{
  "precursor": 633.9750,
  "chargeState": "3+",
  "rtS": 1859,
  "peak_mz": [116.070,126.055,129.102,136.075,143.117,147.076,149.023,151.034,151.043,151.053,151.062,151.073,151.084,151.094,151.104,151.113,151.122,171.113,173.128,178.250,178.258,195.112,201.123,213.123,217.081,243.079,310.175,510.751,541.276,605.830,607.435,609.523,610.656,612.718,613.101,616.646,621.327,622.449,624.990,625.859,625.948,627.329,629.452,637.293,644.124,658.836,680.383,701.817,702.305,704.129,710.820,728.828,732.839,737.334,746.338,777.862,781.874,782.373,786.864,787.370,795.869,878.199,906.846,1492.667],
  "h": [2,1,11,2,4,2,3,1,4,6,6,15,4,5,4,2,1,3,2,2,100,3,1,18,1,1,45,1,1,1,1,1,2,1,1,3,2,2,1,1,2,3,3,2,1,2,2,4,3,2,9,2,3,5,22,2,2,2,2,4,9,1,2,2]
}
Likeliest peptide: SPTKNHYTSSTSEAVPPP (confidence 0.90)
Molecular formula: C82H126N22O30; Theoretical neutral mass: 1898.9010 Da; Cleavages seen: 5 of 17; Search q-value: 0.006; Protein match: WD repeat-containing protein 17 (WDR17, Q8IZU2); Organism: Homo sapiens; Measured neutral mass: 1898.903 Da; Residues whose order the peaks leave open: S1-E13
Annotated peaks: y3 310.175; b14²⁺ 746.338; y2 213.123; b13²⁺ 710.820; b15²⁺ 795.869; b14-H2O²⁺ 737.334; b13-H2O²⁺ 701.817; y2-H2O 195.112; b13-NH3²⁺ 702.305; b15-H2O²⁺ 786.864; imm(Y) 136.075; b12-H2O²⁺ 637.293; y1 116.070

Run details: Organism of origin: Homo sapiens. Experimental condition: material: brain tumor tissue; clinical group: medulloblastoma; extract: HLA class II immunoprecipitation (Tü39 and L243). The peptides were measured without protease digestion. Instrument: Orbitrap Fusion Lumos (fragmentation by HCD).